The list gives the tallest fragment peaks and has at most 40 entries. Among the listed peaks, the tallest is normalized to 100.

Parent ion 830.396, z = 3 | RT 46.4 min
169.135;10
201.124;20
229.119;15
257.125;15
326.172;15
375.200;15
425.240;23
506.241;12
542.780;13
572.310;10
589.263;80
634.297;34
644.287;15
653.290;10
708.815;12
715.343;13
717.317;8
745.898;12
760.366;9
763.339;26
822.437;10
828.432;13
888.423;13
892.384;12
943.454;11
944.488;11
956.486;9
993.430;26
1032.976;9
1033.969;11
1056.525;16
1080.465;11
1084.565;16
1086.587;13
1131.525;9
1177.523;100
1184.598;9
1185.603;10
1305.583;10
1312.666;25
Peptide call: DLPVFQDQIQQPSTEEGAMAER
Reliability: 0.99
Modified residues: none
Molecular formula: C105H165N29O39S
Theoretical neutral mass: 2488.1540 Da
Share of listed intensity explained: 77%
Cleavages seen: 15 of 21
From protein: Coiled-coil domain-containing protein 40 (CCDC40, Q4G0X9)
Residues: 240-261
Protein's organism: Homo sapiens
Residues the ladder does not order: D1-L2, Q6-Q8, G17-A18, A20-R22
Peak annotations: a_2 = 201.124 | b_2 = 229.119 | internal QQ = 257.125 | b_3 = 326.172 | y_3 = 375.200 | b_4 = 425.240 | y_4 = 506.241 | b_5 = 572.310 | y_11(2+) = 589.263 | y_6 = 634.297 | y_12-H2O(2+) = 644.287 | y_12(2+) = 653.290 | y_13-NH3(2+) = 708.815 | internal PVFQDQ = 715.343 | y_13(2+) = 717.317 | y_7 = 763.339 | y_8 = 892.384 | b_8 = 943.454 | y_9 = 993.430 | y_18(2+) = 1032.976 | y_10 = 1080.465 | y_11 = 1177.523 | b_10 = 1184.598 | b_10 M+1 = 1185.603 | y_12 = 1305.583 | b_11 = 1312.666

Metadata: Sample source (organism): Homo sapiens. Frag. method: HCD.